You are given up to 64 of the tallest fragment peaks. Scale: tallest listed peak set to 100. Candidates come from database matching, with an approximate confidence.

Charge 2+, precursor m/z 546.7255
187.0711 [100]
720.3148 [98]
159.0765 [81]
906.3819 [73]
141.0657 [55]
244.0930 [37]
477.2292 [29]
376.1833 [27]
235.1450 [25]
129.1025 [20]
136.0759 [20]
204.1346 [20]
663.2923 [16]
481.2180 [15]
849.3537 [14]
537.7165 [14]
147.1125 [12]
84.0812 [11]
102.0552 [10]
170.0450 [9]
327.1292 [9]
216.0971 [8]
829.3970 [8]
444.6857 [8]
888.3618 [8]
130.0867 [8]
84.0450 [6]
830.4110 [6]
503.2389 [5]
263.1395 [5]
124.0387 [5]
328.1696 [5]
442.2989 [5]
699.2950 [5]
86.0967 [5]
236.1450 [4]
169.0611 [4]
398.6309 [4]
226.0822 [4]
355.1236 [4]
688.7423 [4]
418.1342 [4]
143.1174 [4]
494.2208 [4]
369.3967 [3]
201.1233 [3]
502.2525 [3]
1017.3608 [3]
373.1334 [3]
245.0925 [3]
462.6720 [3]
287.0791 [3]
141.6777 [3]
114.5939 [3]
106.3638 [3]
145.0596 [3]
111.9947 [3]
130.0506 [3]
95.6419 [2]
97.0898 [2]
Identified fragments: 147.1125 -> y1, 376.1833 -> y3, 906.3819 -> y7, 187.0711 -> b2, 129.1025 -> y1-H2O, 130.0867 -> y1-NH3, 888.3618 -> y7-H2O, 444.6857 -> y7-H2O 2+, 169.0611 -> b2-H2O, 102.0552 -> a1, 159.0765 -> a2, 537.7165 -> prec-H2O 2+, 84.0450 -> imm(E-H2O), 84.0812 -> imm(K-NH3)
Ranked matches:
  EGM[Oxidation]VHM[Oxidation]NDK	60%
  EGMVH[Oxidation]M[Oxidation]NDK	5%
The peaks do not settle the modification site.
Observed mass: 1091.436 Da

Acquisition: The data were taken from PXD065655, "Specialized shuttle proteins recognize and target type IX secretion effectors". Species of origin: Flavobacterium johnsoniae. The proteins had been digested by trypsin. Tandem mass spectra were obtained on Q Exactive Plus. Fragment peaks have been charge-reduced to 1+ wherever their charge could be determined.